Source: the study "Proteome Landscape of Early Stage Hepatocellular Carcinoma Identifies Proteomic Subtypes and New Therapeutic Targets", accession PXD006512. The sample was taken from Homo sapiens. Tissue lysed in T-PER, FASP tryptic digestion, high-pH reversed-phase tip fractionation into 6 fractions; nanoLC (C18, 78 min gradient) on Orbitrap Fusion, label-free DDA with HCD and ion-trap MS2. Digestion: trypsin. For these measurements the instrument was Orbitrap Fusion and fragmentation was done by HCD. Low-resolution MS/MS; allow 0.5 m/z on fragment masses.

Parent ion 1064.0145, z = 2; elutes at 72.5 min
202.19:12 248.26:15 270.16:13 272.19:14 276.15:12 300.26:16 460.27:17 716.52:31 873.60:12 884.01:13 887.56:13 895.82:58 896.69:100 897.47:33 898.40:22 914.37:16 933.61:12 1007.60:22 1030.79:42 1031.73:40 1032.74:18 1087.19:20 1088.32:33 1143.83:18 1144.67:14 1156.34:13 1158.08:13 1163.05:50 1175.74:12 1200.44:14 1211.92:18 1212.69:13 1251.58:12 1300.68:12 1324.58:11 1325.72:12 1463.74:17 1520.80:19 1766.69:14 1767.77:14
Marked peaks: 248.26 [y2 +TK]; 1463.74 [y14]; 1520.80 [y15 +G]; 914.37 [y17(2+) +C[Carbamidomethyl]F]; 1007.60 [y18(2+) +W]; 300.26 [b2 +IW]; 460.27 [b3 +C[Carbamidomethyl]]; 898.40 [b7]; 1324.58 [b12]; 1766.69 [b16]; 272.19 [a2]; 1767.77 [b16 13C]
Call: IWC[Carbamidomethyl]FGPDGTGPNILTDITK plus a sodium ion in place of a proton (+21.982 Da), site not determined, good, 90%
Protein: Elongation factor 2 (EEF2, P13639) | Neutral mass: 2126.014 Da